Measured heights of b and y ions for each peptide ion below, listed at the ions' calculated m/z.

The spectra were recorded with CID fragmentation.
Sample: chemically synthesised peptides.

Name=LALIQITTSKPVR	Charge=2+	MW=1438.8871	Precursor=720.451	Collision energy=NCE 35
| Product m/z | Abund | Ion |
| ---: | ---: | ---: |
| 298.213 | 280 | b3 |
| 371.240 | 70 | y3 |
| 411.297 | 130 | b4 |
| 451.277 | 30 | y8²⁺ |
| 499.335 | 380 | y4 |
| 515.306 | 100 | y9²⁺ |
| 539.355 | 190 | b5 |
| 571.848 | 340 | y10²⁺ |
| 583.861 | 10 | b11²⁺ |
| 586.367 | 350 | y5 |
| 628.390 | 430 | y11²⁺ |
| 633.395 | 20 | b12²⁺ |
| 652.439 | 130 | b6 |
| 663.909 | 140 | y12²⁺ |
| 687.415 | 350 | y6 |
| 753.487 | 40 | b7 |
| 788.462 | 1000 | y7 |
| 854.535 | 30 | b8 |
| 901.547 | 670 | y8 |
| 941.567 | 30 | b9 |
| 1029.605 | 710 | y9 |
| 1142.689 | 110 | y10 |
| 1255.773 | 30 | y11 |
$$$$

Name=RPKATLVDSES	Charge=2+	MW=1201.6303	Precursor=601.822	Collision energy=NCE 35
| Product m/z | Abund | Ion |
| ---: | ---: | ---: |
| 235.092 | 20 | y2 |
| 254.161 | 230 | b2 |
| 322.124 | 50 | y3 |
| 382.256 | 40 | b3 |
| 383.750 | 30 | b7²⁺ |
| 437.151 | 40 | y4 |
| 441.264 | 300 | b8²⁺ |
| 453.293 | 40 | b4 |
| 484.780 | 110 | b9²⁺ |
| 523.772 | 20 | y10²⁺ |
| 536.220 | 130 | y5 |
| 549.301 | 1000 | b10²⁺ |
| 554.341 | 50 | b5 |
| 649.304 | 20 | y6 |
| 667.425 | 100 | b6 |
| 766.493 | 350 | b7 |
| 821.389 | 10 | y8 |
| 881.520 | 230 | b8 |
| 949.484 | 170 | y9 |
| 968.552 | 50 | b9 |
$$$$

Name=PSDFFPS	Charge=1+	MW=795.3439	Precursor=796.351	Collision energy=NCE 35
| Product m/z | Abund | Ion |
| ---: | ---: | ---: |
| 300.119 | 190 | b3 |
| 350.171 | 30 | y3 |
| 447.187 | 80 | b4 |
| 497.239 | 20 | y4 |
| 594.256 | 1000 | b5 |
| 691.309 | 100 | b6 |
$$$$